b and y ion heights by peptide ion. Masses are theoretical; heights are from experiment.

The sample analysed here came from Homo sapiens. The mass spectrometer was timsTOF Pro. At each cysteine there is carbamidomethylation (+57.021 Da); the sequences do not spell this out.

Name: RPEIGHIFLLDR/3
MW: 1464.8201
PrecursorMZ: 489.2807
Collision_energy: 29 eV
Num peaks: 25
254.161 7 b_2
290.146 11 y_2
332.195 18 y_5(2+)
345.688 27 b_6(2+)
383.204 29 b_3
388.737 13 y_6(2+)
402.230 11 b_7(2+)
403.230 12 y_3
457.266 4 y_7(2+)
475.764 10 b_8(2+)
485.777 15 y_8(2+)
496.288 9 b_4
516.314 48 y_4
532.306 10 b_9(2+)
553.309 81 b_5
606.840 8 y_10(2+)
646.362 11 b_11(2+)
655.367 18 y_11(2+)
663.382 71 y_5
690.368 100 b_6
776.466 14 y_6
803.452 6 b_7
913.525 3 y_7
970.547 6 y_8
1083.631 2 y_9

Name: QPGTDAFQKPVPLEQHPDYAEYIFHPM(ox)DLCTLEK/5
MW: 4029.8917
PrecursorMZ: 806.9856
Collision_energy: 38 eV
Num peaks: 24
226.119 95 b_2
276.155 95 y_2
389.239 48 y_3
499.215 43 b_5
561.762 100 y_9(2+)
585.301 81 b_11(2+)
630.292 54 y_10(2+)
650.318 9 y_5
690.370 28 b_13(2+)
717.320 41 b_7
760.368 49 y_12(2+)
763.402 52 y_6
845.379 54 b_8
906.421 40 y_14(2+)
941.939 66 y_15(2+)
973.474 33 b_9
1023.471 67 y_16(2+)
1070.526 9 b_10
1080.984 47 y_17(2+)
1122.517 11 y_9
1129.511 33 y_18(2+)
1198.040 21 y_19(2+)
1266.648 21 b_12
1406.644 20 y_11

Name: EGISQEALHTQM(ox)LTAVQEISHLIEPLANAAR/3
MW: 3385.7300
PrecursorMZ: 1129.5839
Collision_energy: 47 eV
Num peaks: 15
300.155 37 b_3
515.246 60 b_5
646.359 15 y_12(2+)
712.410 59 y_7
715.326 58 b_7
828.410 86 b_8
841.453 71 y_8
954.537 31 y_9
965.469 31 b_9
991.978 90 b_18(2+)
1097.089 55 y_20(2+)
1161.118 35 y_21(2+)
1217.108 69 b_22(2+)
1372.232 62 y_25(2+)
1436.753 100 y_26(2+)

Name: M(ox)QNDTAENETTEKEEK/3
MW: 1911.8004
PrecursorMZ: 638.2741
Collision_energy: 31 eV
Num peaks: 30
276.101 13 b_2
276.155 77 y_2
382.195 45 y_6(2+)
390.144 64 b_3
405.198 100 y_3
432.719 53 y_7(2+)
497.240 75 y_8(2+)
505.171 30 b_4
533.293 43 y_4
554.262 56 y_9(2+)
606.219 47 b_5
618.783 51 y_10(2+)
654.302 52 y_11(2+)
662.336 61 y_5
677.256 70 b_6
704.826 59 y_12(2+)
762.339 72 y_13(2+)
763.383 66 y_6
806.299 56 b_7
819.333 19 b_14(2+)
819.360 54 y_14(2+)
864.431 39 y_7
883.390 45 y_15(2+)
883.855 24 b_15(2+)
920.341 39 b_8
993.474 29 y_8
1107.516 21 y_9
1236.559 5 y_10
1307.596 12 y_11
1408.644 24 y_12